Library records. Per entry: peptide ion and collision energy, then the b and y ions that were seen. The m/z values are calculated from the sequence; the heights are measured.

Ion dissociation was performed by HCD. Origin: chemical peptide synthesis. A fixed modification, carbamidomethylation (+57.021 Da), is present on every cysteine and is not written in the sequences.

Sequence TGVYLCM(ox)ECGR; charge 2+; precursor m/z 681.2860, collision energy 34
159.076(0.657) b2;175.119(0.596) y1
232.140(0.103) y2;258.145(1.000) b3
392.171(0.252) y3;414.643(0.173) y6(2+)
421.208(0.173) b4;471.186(0.123) y7(2+)
521.214(0.188) y4;668.249(0.277) y5
828.280(0.819) y6;941.364(0.699) y7
1104.427(0.588) y8

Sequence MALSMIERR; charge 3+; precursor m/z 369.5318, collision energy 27
166.114(0.030) y2(2+);175.119(0.094) y1
203.085(0.063) b2;230.635(0.034) y3(2+)
287.177(0.007) y4(2+);331.220(0.077) y2
352.697(0.052) y5(2+);396.213(0.193) y6(2+)
403.201(0.010) b4;452.755(0.576) y7(2+)
460.263(0.013) y3;488.274(1.000) y8(2+)
573.347(0.017) y4;704.387(0.034) y5
776.368(0.006) b7;791.419(0.027) y6

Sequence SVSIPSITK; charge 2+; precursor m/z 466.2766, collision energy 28
147.113(0.017) y1;187.108(0.234) b2
248.160(0.035) y2;273.168(0.017) y5(2+)
274.140(0.053) b3;361.245(0.017) y3
545.329(1.000) y5;658.413(0.042) y6
745.445(0.566) y7

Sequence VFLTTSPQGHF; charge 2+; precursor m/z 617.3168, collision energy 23
166.086(0.052) y1;247.144(0.908) b2
360.167(0.026) y3;360.228(0.279) b3
461.276(0.169) b4;488.225(0.022) y4
494.248(0.191) y9(2+);534.777(0.048) b10(2+)
562.324(0.030) b5;567.783(0.106) y10(2+)
585.278(0.392) y5;672.310(0.365) y6
773.358(0.591) y7;874.405(1.000) y8
987.489(1.000) y9;1134.558(0.083) y10

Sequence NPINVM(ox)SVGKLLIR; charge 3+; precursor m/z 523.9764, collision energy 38
175.119(0.320) y1;212.103(0.101) b2
257.689(0.016) y4(2+);288.203(0.219) y2
321.737(0.038) y5(2+);325.187(0.232) b3
350.247(0.126) y6(2+);399.782(0.069) y7(2+)
401.287(0.445) y3;439.230(0.039) b4
443.298(0.188) y8(2+);514.371(0.603) y4
516.815(0.394) y9(2+);538.298(0.041) b5
566.350(0.171) y10(2+);585.321(0.038) b11(2+)
623.371(0.316) y11(2+);642.466(0.141) y5
679.913(0.083) y12(2+);698.405(0.022) b13(2+)
699.488(1.000) y6;798.556(0.180) y7
885.588(0.397) y8;1032.623(0.113) y9
1131.692(0.015) y10

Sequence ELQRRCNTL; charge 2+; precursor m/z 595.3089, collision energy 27
233.150(0.131) y2;243.134(0.056) b2
422.216(0.102) b6(2+);479.238(0.126) b7(2+)
529.762(0.315) b8(2+);530.788(1.000) y8(2+)
663.324(0.094) y5

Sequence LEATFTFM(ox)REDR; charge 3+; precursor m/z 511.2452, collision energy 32
175.119(0.265) y1;243.134(0.492) b2
288.148(0.007) y4(2+);290.146(0.193) y2
314.171(0.042) b3;361.666(0.005) y5(2+)
415.219(0.006) b4;419.188(0.017) y3
435.200(0.022) y6(2+);485.724(0.081) y7(2+)
557.273(0.006) b9(2+);559.258(0.135) y8(2+)
575.290(0.005) y4;609.782(0.236) y9(2+)
645.301(1.000) y10(2+);679.308(0.003) b11(2+)
709.822(0.389) y11(2+);869.393(0.002) y6

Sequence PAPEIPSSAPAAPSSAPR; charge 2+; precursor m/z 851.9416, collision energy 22
169.097(0.046) b2;266.150(0.018) b3
272.172(0.021) y2;395.193(0.211) b4
430.241(0.029) y4;508.277(0.720) b5
598.307(0.076) y13(2+);614.326(0.069) y6
654.849(0.041) y14(2+);692.361(0.021) b7
767.897(0.999) y16(2+);779.393(0.055) b8
803.415(0.046) y17(2+);850.430(0.107) b9
853.453(0.210) y9;924.490(0.050) y10
1018.520(0.027) b11;1089.557(0.054) b12
1098.554(0.037) y12;1195.607(1.000) y13
1308.691(0.039) y14

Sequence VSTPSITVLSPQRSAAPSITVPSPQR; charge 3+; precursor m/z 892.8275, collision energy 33
175.119(0.099) y1;187.108(0.082) b2
244.135(0.008) y4(2+);288.155(0.015) b3
292.661(0.050) y5(2+);385.208(0.012) b4
400.230(0.072) y3;472.240(0.018) b5
487.262(0.028) y4;541.304(0.058) y10(2+)
576.822(0.011) y11(2+);584.315(0.654) y5
585.324(0.156) b6;683.383(0.099) y6
686.372(0.011) b7;733.907(0.018) y14(2+)
784.431(0.213) y7;785.440(0.084) b8
797.937(0.013) y15(2+);798.441(0.012) b16(2+)
846.463(0.390) y16(2+);846.968(0.343) b17(2+)
889.979(0.570) y17(2+);890.484(0.503) b18(2+)
897.515(0.060) y8;898.524(0.020) b9
946.521(0.645) y18(2+);947.026(0.644) b19(2+)
984.547(0.079) y9;985.556(0.029) b10
996.055(0.359) y19(2+);997.549(0.027) b20(2+)
1046.579(0.884) y20(2+);1047.084(1.000) b21(2+)
1081.600(0.272) y10;1082.609(0.135) b11
1103.121(0.215) y21(2+);1139.126(0.009) b23(2+)
1146.637(0.245) y22(2+);1152.637(0.075) y11
1195.164(0.621) y23(2+);1223.674(0.034) y12
1245.687(0.057) y24(2+);1289.203(0.063) y25(2+)
1310.706(0.045) y13;1595.875(0.022) b16

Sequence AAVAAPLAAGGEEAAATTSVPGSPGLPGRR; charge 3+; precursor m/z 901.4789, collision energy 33
143.081(0.392) b2;175.119(0.137) y1
242.150(0.316) b3;243.151(0.031) y4(2+)
313.187(0.577) b4;328.204(0.152) y6(2+)
376.730(0.016) y7(2+);384.224(0.703) b5
481.277(0.027) b6;485.294(0.057) y4
497.283(0.138) y10(2+);590.333(0.014) y12(2+)
594.361(0.020) b7;640.857(0.019) y13(2+)
665.398(0.030) b8;691.381(0.017) y14(2+)
726.900(0.029) y15(2+);736.435(0.037) b9
752.453(0.042) y7;762.418(0.152) y16(2+)
984.001(0.374) y21(2+);993.559(0.116) y10
1019.519(0.389) y22(2+);1092.627(0.020) y11
1160.106(0.760) y25(2+);1179.659(0.019) y12
1195.625(1.000) y26(2+);1280.677(0.054) y28(2+)
1280.707(0.054) y13;1523.829(0.021) y16

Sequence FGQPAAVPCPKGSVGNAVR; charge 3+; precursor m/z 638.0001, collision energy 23
175.119(0.003) y1;205.097(0.032) b2
333.156(0.191) b3;501.246(0.005) b5
572.283(0.012) b6;572.798(0.004) y11(2+)
621.325(0.146) y12(2+);670.859(0.046) y13(2+)
671.351(0.045) b7;706.377(0.066) y14(2+)
741.896(0.042) y15(2+);790.422(1.000) y16(2+)
854.452(0.004) y17(2+);882.962(0.019) y18(2+)
1241.642(0.023) y12

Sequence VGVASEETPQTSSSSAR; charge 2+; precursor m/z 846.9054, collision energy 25
157.097(0.010) b2;175.119(0.026) y1
246.156(0.016) y2;256.166(0.092) b3
327.203(0.100) b4;333.188(0.025) y3
414.235(0.031) b5;420.220(0.035) y4
460.725(0.007) y9(2+);507.252(0.075) y5
511.249(0.009) y10(2+);543.277(0.072) b6
594.284(0.084) y6;672.320(0.128) b7
683.808(0.030) y13(2+);695.332(0.079) y7
719.326(0.086) y14(2+);768.860(0.040) y15(2+)
773.368(0.251) b8;797.371(0.036) y16(2+)
823.390(0.028) y8;870.420(0.005) b9
920.443(1.000) y9;998.479(0.034) b10
1021.491(0.317) y10;1099.527(0.033) b11
1150.533(0.224) y11;1186.559(0.018) b12
1273.591(0.005) b13;1279.576(0.103) y12
1360.623(0.004) b14;1366.608(0.148) y13
1437.645(0.045) y14;1518.692(0.004) b16

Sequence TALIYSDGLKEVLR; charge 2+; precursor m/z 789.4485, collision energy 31
173.092(0.385) b2;175.119(0.080) y1
286.176(0.947) b3;288.203(0.029) y2
387.271(0.066) y3;399.260(0.171) b4
407.761(0.026) y7(2+);465.274(0.021) y8(2+)
508.790(0.084) y9(2+);516.314(0.084) y4
562.324(0.023) b5;590.322(0.321) y10(2+)
644.409(0.093) y5;646.864(0.273) y11(2+)
649.356(0.004) b6;703.406(0.251) y12(2+)
738.925(0.041) y13(2+);757.493(0.035) y6
764.383(0.011) b7;814.515(0.366) y7
821.404(0.011) b8;929.541(0.193) y8
934.488(0.004) b9;1016.573(0.611) y9
1179.637(1.000) y10;1191.626(0.010) b11
1290.694(0.007) b12;1292.721(0.232) y11
1403.778(0.004) b13;1405.805(0.043) y12